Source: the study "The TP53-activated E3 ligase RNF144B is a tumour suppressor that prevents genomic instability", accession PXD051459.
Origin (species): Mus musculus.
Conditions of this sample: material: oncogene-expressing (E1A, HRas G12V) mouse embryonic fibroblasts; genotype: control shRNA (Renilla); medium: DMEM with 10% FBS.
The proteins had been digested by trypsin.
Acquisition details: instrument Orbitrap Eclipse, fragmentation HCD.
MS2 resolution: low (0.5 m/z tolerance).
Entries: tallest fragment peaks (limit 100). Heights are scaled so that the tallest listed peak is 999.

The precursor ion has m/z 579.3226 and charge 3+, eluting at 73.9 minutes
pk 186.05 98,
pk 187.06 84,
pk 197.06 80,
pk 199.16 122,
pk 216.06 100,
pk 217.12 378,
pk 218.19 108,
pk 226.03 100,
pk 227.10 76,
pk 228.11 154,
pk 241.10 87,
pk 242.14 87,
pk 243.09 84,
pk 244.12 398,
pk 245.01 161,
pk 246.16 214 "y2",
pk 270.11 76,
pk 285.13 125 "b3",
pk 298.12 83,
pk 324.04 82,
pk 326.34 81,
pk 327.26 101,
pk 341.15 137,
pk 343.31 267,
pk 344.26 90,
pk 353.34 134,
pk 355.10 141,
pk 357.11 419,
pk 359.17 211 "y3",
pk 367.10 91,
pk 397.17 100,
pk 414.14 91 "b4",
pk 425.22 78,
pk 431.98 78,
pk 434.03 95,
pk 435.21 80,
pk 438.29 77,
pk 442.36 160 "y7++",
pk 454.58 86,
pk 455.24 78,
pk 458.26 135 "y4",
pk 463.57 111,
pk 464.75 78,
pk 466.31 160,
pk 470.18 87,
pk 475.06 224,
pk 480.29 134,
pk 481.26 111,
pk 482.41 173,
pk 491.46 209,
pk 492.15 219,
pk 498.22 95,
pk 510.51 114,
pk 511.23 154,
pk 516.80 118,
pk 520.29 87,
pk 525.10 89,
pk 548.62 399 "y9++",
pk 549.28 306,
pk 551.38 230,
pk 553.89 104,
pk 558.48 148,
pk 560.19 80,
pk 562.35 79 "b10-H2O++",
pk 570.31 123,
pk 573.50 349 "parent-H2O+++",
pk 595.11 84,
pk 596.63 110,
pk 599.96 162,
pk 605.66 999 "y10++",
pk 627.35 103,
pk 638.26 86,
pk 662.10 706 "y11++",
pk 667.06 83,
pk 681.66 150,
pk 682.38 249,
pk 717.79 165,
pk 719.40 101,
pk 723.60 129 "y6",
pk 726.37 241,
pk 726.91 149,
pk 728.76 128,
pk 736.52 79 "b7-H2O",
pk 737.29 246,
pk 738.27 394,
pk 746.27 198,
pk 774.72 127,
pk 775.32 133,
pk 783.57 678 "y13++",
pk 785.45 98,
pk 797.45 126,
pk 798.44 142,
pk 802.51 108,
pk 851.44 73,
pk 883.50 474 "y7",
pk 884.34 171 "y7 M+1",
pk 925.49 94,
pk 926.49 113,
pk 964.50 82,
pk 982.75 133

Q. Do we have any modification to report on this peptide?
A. Yes, the peptide bears carbamidomethylation on C9.

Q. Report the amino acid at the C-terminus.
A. That is lysine (K).

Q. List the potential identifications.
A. GLNELLNVC[Carbamidomethyl]QHVLVK - 99%

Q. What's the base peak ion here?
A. At m/z 605.66 the ion is y10++, which denotes the last 10 residues (LNVCQHVLVK), charge 2+.

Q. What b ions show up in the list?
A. b3 and b4.